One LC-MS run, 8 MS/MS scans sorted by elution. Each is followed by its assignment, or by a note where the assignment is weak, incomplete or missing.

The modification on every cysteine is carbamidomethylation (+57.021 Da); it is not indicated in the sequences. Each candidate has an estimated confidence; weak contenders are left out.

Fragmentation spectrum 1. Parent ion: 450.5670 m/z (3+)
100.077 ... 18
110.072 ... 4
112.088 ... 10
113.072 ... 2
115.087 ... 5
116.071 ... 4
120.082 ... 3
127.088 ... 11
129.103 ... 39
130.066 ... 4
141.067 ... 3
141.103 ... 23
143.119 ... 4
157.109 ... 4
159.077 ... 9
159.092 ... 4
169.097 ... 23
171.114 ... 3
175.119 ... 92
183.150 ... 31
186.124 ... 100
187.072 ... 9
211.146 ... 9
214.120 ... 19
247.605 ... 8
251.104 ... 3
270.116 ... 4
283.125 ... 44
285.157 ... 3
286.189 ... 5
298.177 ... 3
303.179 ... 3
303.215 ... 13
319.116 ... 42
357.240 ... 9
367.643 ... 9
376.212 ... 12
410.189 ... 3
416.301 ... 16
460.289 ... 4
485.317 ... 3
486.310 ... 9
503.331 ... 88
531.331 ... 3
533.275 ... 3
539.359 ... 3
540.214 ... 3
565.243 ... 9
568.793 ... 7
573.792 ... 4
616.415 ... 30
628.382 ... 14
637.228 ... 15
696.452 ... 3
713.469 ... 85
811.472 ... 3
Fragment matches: {"175.119": "y1", "303.215": "y2", "416.301": "y3", "503.331": "y4", "616.415": "y5", "713.469": "y6", "357.240": "y6++", "533.275": "y10++", "568.793": "y11++", "214.120": "b2", "285.157": "b3", "637.228": "b7", "157.109": "y1-H2O", "286.189": "y2-NH3", "485.317": "y4-H2O", "486.310": "y4-NH3", "186.124": "a2", "143.119": "int(VA-CO)", "171.114": "int(VA)", "183.150": "int(PI-CO)", "211.146": "int(PI)", "298.177": "int(PIS)", "539.359": "int(PISLK)", "112.088": "imm. R-NH3"}
Sequence: NVAAGADPISLKR with a calcium ion in place of two protons (+37.947 Da) (unlocalised)
Confidence in the match: 90%
Neutral mass: 1348.679 Da

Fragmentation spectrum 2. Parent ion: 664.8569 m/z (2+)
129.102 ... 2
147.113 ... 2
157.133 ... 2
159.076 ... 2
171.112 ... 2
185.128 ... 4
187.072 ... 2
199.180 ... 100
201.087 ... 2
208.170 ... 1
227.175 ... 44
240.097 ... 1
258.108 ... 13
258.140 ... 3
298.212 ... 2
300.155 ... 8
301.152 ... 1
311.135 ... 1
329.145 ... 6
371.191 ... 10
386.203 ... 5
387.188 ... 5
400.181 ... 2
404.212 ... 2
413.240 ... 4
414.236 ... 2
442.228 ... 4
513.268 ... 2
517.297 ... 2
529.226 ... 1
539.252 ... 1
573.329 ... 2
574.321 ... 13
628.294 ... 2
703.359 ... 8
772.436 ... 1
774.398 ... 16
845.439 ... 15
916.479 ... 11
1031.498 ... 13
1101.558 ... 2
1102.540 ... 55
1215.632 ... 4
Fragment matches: {"147.113": "y1", "404.212": "y3", "517.297": "y4", "574.321": "y5", "703.359": "y6", "774.398": "y7", "845.439": "y8", "916.479": "y9", "1031.498": "y10", "1102.540": "y11", "1215.632": "y12", "227.175": "b2", "298.212": "b3", "413.240": "b4", "129.102": "y1-H2O", "386.203": "y3-H2O", "387.188": "y3-NH3", "199.180": "a2", "157.133": "int(IA-CO)", "159.076": "int(AD-CO)", "171.112": "int(GL)", "185.128": "int(IA)", "187.072": "int(AD)", "201.087": "int(AE)", "258.108": "int(QQ[Deamidated])", "300.155": "int(IAD)", "329.145": "int(ADAA)", "371.191": "int(LQQ[Deamidated])"}
Sequence: IIADAAAEGLQQ[Deamidated]K
Confidence in the match: 85%
Other possibilities: IIADAAAEGLQ[Deamidated]QK, 15%
Chemical formula: C57H97N15O21
Precursor error: +0.7 ppm
Bond coverage: 11 of 12
Neutral mass: 1327.699 Da

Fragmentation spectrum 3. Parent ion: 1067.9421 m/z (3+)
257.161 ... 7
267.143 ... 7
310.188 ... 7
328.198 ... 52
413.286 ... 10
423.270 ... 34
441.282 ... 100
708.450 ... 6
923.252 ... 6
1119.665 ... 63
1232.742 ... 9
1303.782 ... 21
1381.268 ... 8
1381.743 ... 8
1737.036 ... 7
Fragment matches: {"1119.665": "y10", "1232.742": "y11", "1303.782": "y12", "328.198": "b4", "441.282": "b5", "310.188": "b4-H2O", "423.270": "b5-H2O", "413.286": "a5", "257.161": "int(AGK)"}
Sequence: AAGKIPAVIYGHGTEPVHVALPGHQVSLIIR as its M+1 isotope
Confidence in the match: 30%
Other possibilities: AAGKIPAVIYGHGTEPVHVALPGHQVSLILR as its M+1 isotope, 30%
Neutral mass: 3200.804 Da (M+1 peak)

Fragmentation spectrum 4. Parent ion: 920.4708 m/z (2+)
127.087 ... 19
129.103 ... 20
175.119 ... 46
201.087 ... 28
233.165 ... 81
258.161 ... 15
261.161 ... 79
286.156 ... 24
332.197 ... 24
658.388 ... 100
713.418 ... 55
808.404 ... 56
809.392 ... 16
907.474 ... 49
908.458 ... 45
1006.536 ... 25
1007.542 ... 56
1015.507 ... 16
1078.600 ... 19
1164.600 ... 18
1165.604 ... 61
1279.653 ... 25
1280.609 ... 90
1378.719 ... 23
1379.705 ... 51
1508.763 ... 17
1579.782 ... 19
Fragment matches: {"175.119": "y1", "808.404": "y7", "907.474": "y8", "1006.536": "y9", "1164.600": "y11", "1279.653": "y12", "1378.719": "y13", "261.161": "b2", "332.197": "b3", "258.161": "y2-H2O", "233.165": "a2", "201.087": "int(AE)", "1007.542": "y9 13C", "1165.604": "y11 13C"}
Sequence: FLAEVDSAVVMVNTSTR as its M+1 isotope
Confidence in the match: 99%
Chemical formula: C79H131N21O27S
Bond coverage: 9 of 16
Neutral mass: 1838.927 Da (M+1 peak)

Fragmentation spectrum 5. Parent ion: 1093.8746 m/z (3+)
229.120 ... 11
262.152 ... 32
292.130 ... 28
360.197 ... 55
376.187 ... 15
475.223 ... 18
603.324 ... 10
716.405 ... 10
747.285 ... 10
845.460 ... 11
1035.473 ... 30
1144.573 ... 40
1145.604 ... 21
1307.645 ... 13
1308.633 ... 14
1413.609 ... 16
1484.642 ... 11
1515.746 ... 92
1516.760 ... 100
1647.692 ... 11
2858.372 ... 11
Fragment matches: {"360.197": "y3", "475.223": "y4", "603.324": "y5", "716.405": "y6", "845.460": "y7"}
Sequence: KSTLEVEDDIYQVEVPM[Oxidation]EDVVEIKN[Deamidated]GQR
Confidence in the match: 60%
Neutral mass: 3278.602 Da

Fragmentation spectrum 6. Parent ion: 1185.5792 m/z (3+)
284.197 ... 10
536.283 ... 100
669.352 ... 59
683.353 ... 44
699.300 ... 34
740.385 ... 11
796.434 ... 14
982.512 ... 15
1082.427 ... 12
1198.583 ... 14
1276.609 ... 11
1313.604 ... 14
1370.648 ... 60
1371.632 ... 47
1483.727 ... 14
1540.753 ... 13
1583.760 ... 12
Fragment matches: {"536.283": "y4", "683.353": "y5", "796.434": "y6", "982.512": "y7", "1198.583": "y9", "1313.604": "y10", "1370.648": "y11", "1483.727": "y12", "284.197": "b3"}
Sequence: LAVYPSSHGQEACQVAAAMVLGDTDWLFPTYR as its M+1 isotope
Confidence in the match: 85%
Chemical formula: C159H237N41O48S2
Bond coverage: 9 of 31
Neutral mass: 3553.716 Da (M+1 peak)

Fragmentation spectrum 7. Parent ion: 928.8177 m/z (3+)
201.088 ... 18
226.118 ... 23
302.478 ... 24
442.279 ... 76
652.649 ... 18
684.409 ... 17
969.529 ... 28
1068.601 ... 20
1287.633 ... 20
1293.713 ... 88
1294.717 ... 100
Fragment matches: {"442.279": "y4", "684.409": "y6", "969.529": "y9", "1068.601": "y10", "1293.713": "y13", "201.088": "int(AE)", "226.118": "int(PGA)", "1294.717": "y13 13C"}
Sequence: IPATDTSFIAEASWPGAVGDLLEPVAR as its M+1 isotope
Confidence in the match: 60%
Neutral mass: 2783.431 Da (M+1 peak)

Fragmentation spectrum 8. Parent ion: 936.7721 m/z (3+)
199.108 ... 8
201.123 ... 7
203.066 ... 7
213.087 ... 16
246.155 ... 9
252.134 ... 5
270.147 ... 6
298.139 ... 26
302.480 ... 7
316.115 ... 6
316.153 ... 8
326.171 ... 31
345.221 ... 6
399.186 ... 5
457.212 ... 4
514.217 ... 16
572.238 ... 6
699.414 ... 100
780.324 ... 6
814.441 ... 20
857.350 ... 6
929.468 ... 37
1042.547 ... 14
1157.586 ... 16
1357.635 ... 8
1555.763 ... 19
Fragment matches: {"246.155": "y2", "345.221": "y3", "699.414": "y7", "814.441": "y8", "929.468": "y9", "1042.547": "y10", "1157.586": "y11", "1357.635": "y13", "1555.763": "y15", "203.066": "b2", "316.153": "b3", "780.324": "b6", "298.139": "b3-H2O", "199.108": "int(PT)", "201.123": "int(SL)", "213.087": "int(PD)", "252.134": "int(PTA-H2O)", "270.147": "int(PTA)", "316.115": "int(AED)", "326.171": "int(PDL)", "399.186": "int(PTAE)", "514.217": "int(PTAED)"}
Sequence: DSLWDYPDLM[Oxidation]PTAEDIDDPSGLVAR as its M+1 isotope
Confidence in the match: 90%
Chemical formula: C122H183N29O45S
Bond coverage: 12 of 24
Neutral mass: 2807.294 Da (M+1 peak)

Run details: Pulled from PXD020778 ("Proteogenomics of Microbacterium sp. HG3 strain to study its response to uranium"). Origin (species): Microbacterium sp. Proteins were separated by SDS-PAGE, gel bands were excised and digested with trypsin, and peptides were analysed by nanoLC-MS/MS with a 180-min gradient on a Q Exactive HF. Sample conditions: strain: HG3. The peptides result from digestion with trypsin. Mass spectrometer used: Q Exactive HF.